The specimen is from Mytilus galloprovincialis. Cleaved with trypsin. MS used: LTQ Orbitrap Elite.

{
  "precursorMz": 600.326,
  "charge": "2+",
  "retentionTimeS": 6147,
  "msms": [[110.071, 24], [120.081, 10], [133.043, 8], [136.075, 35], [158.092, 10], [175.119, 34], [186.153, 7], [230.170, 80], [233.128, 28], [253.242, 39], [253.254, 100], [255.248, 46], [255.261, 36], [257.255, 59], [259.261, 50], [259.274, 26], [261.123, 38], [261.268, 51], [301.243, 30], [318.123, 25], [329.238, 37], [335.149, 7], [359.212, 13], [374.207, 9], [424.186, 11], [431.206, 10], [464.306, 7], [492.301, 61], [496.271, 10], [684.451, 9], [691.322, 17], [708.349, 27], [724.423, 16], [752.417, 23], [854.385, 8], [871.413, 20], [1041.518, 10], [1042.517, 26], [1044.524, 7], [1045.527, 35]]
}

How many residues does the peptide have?
7 amino acid residues.

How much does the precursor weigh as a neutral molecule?
The expression (m/z − 1.00728) × 2 evaluates to 1198.637 Da.

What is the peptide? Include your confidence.
(tmt)-VYPYLC(cam)R, near certain

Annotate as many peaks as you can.
175.119 y1; 335.149 y2; 708.349 y5; 871.413 y6; 329.238 b1; 492.301 b2; 752.417 b4; 158.092 y1-17; 318.123 y2-17; 431.206 y3-17; 691.322 y5-17; 854.385 y6-17; 301.243 a1; 464.306 a2; 724.423 a4; 374.207 int(PYL); 424.186 int(YPY); 133.043 C(cam) immonium; 136.075 Y immonium; 230.170 intact tag

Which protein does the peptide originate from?
DNA replication licensing factor MCM6 (MGAL_10B011533, A0A8B6CMK8), residues 80 to 86.

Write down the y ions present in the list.
y1, y2, y5 and y6.

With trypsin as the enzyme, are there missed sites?
Missed sites: 0.

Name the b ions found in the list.
b1, b2 and b4.